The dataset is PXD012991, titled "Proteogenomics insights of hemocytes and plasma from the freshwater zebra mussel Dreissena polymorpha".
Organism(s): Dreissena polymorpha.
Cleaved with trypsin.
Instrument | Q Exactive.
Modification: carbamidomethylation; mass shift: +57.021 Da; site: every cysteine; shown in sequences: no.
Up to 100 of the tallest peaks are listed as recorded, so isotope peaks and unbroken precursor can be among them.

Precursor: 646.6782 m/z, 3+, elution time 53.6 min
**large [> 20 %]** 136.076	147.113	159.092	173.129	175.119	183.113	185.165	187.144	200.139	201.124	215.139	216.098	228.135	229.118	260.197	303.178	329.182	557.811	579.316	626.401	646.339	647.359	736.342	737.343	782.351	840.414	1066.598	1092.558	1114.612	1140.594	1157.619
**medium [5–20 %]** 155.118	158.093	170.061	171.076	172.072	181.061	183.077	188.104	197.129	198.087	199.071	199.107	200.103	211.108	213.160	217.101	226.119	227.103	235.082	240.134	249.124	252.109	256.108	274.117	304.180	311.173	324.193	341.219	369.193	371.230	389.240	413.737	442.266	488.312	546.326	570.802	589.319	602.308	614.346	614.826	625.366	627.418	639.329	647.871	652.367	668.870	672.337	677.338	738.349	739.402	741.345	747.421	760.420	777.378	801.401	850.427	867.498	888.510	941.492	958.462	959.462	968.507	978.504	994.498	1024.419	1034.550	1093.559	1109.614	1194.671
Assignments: nothing assigned
Sequence: no reliable match
Observed mass: 1937.013 Da